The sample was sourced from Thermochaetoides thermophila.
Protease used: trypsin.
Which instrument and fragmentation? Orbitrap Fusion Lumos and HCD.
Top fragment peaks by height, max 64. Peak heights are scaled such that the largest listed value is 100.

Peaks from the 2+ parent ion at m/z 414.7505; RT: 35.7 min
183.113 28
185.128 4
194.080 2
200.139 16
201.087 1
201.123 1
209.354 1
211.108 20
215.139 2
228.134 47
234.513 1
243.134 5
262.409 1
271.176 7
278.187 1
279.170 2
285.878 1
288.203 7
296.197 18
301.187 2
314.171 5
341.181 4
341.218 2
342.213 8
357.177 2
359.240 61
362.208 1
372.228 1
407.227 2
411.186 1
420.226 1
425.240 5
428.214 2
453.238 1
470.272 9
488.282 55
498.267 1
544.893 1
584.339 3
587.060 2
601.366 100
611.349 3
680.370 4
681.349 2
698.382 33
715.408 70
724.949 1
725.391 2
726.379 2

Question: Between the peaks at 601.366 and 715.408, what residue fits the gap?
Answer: The observed gap, 114.042, agrees with the residue mass of asparagine (N), 114.043.

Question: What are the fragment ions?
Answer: internal-AL 185.128, a2 200.139, internal-EA 201.087, b2-NH3 211.108, internal-LE-CO 215.139, b2 228.134, internal-LE 243.134, y2-NH3 271.176, y2 288.203, y5++ 301.187, internal-LEA 314.171, b3 341.218, y3-NH3 342.213, internal-NLE 357.177, y3 359.240, internal-NLEA 428.214, b4-NH3 453.238, y4-H2O 470.272, y4 488.282, y5-NH3 584.339, y5 601.366, y6-NH3 698.382, y6 715.408

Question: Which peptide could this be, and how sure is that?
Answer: LNLEALR
Probability: 0.99

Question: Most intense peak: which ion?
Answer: The peak at m/z 601.366 is y5: the last 5 residues (LEALR), charge 1+.

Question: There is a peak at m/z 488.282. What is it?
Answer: m/z 488.282 is labelled y4, which refers to the last 4 residues (EALR), charge 1+.

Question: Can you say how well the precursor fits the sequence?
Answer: Since the calculated m/z is 414.7505, the error works out to -0.1 ppm.